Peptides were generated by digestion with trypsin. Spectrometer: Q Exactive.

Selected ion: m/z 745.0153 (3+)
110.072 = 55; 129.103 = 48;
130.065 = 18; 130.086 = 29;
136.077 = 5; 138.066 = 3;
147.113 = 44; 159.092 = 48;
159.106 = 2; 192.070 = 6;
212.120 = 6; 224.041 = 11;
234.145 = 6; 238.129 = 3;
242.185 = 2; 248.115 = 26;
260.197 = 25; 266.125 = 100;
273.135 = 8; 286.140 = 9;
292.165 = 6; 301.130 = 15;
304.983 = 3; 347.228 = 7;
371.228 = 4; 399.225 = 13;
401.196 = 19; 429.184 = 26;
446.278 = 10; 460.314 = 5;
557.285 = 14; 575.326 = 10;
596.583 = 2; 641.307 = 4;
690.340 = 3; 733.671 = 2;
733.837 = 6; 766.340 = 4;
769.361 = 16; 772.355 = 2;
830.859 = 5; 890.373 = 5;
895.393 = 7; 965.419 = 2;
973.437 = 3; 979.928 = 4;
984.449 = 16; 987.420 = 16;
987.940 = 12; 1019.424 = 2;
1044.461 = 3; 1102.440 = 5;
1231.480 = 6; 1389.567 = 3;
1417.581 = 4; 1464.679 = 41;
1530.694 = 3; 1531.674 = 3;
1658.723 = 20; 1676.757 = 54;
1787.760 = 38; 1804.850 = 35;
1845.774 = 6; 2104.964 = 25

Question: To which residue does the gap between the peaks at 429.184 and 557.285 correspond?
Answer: A difference of 128.101 is observed; it matches lysine (K), residue mass 128.095.

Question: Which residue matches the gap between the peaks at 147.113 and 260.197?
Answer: That is a gap of 113.084, so it matches leucine or isoleucine (L/I) (residue mass 113.084).

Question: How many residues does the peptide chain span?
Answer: Residue count: 18.

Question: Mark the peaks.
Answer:
mz,ion
147.113,y1 +K
260.197,y2 +L
446.278,y3 +W
575.326,y4 +E
690.340,y5 +D
1464.679,y11
1676.757,y13 +PD
1804.850,y14 +K
984.449,y15^2+ +Y
2104.964,y16 +H
266.125,b3 +GAH
429.184,b4 +Y
557.285,b5 +K
769.361,b7 +PD
772.355,b13^2+
1658.723,b14 +D
1787.760,b15 +E
987.420,b16^2+ +W
129.103,y1-H2O
130.086,y1-NH3
242.185,y2-H2O
1044.461,y16-NH3^2+
248.115,b3-H2O
238.129,a3
401.196,a4
273.135,HY-CO internal
292.165,YK internal
301.130,HY internal
110.072,H immonium
136.077,Y immonium
159.092,W immonium

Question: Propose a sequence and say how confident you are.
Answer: GAHYKPDYPERNDDEWLK (confidence 98%)

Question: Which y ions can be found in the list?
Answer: y1, y2, y3, y4, y5, y11, y13, y14, y15 and y16.

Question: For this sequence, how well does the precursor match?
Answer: The mass error is +0.2 ppm, as the calculated m/z is 745.0151.

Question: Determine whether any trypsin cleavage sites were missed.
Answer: The enzyme failed to cut after R11, giving a count of 1.